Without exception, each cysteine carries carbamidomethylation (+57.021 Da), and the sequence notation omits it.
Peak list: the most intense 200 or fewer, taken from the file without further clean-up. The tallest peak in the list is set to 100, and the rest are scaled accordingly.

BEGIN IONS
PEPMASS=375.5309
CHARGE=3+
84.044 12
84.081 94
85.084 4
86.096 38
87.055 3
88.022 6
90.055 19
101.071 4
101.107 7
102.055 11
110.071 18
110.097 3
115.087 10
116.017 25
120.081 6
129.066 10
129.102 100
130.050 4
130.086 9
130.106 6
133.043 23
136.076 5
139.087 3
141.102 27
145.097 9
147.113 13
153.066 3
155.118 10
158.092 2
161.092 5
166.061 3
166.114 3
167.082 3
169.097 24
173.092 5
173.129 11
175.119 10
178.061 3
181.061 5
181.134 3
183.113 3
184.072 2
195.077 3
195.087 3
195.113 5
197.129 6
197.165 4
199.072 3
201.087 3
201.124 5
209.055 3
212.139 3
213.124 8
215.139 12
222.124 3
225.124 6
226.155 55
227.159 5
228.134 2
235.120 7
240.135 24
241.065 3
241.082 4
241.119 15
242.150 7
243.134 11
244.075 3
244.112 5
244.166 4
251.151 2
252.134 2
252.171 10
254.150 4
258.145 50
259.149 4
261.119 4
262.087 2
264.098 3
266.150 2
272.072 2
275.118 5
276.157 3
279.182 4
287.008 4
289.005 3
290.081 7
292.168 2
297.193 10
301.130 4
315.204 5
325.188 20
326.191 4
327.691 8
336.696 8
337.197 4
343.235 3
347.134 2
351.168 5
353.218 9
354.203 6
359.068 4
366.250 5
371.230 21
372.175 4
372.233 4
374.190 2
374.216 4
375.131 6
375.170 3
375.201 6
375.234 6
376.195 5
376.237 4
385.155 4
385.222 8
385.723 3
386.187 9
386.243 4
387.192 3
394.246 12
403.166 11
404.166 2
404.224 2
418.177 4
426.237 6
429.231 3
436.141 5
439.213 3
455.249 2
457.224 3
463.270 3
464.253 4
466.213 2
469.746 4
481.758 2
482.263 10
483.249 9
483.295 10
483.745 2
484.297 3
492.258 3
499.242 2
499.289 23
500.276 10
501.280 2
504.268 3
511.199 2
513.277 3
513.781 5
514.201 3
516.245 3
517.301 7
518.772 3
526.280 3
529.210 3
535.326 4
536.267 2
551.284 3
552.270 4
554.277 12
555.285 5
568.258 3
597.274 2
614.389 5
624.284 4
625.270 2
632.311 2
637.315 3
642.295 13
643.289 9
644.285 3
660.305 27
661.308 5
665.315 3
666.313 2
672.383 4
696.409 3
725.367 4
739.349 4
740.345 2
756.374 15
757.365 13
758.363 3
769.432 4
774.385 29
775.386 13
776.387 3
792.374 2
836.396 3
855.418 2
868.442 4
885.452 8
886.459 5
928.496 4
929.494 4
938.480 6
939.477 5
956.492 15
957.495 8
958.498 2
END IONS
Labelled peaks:
mz,ion
175.119,y(1)
235.120,y(3)²⁺
258.145,b(2)
371.230,b(3)
769.432,b(6)
385.222,b(6)²⁺
158.092,y(1)-NH3
500.276,y(4)-H3PO4
240.135,b(2)-H2O
241.119,b(2)-NH3
353.218,b(3)-H2O
354.203,b(3)-NH3
101.107,a(1)
343.235,a(3)
84.044,imm. E-H2O
84.081,imm. K-NH3
86.096,imm. L/I
102.055,imm. E
85.084,imm. K-NH3 M+1
259.149,b(2) M+1
372.233,b(3) M+1
385.723,b(6)²⁺ M+1
501.280,y(4)-H3PO4 M+1
Top hit: KEIREIT[+79.9663]R
Estimated probability: 99%
Alternatives: none
Elemental formula: C44H82N15O17P; Calculated mass: 1123.5751 Da; Order not shown by the fragments: K1-E2, R4-E5

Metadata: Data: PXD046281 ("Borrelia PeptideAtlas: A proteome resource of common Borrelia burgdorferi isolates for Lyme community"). The sample was obtained from Borreliella burgdorferi. The sample: run type: fraction series; strain: B31-5A4; extract: total proteome, high pH reversed-phase fractionation; fraction: fraction 7.